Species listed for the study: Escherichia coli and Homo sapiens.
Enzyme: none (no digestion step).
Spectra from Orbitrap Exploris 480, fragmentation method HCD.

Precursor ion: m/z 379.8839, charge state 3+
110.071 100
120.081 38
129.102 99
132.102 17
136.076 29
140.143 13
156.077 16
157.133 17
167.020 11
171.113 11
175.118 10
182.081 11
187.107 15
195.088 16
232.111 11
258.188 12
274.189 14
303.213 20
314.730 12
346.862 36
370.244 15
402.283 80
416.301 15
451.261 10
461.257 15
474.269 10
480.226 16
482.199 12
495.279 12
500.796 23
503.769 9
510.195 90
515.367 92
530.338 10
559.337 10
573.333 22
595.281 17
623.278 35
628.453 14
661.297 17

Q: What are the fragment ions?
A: 274.19 = y2+ +RV, 402.28 = y3+ +K, 515.37 = y4+ +L, 258.19 = y4++, 628.45 = y5+ +L, 314.73 = y5++, 500.80 = y9++, 195.09 = b2+ +HG, 510.20 = b5+ +ADE, 623.28 = b6+ +L, 370.24 = y6-H2O++, 482.20 = a5+, 110.07 = immonium H

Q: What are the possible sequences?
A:
  HGADELLKRV (99%)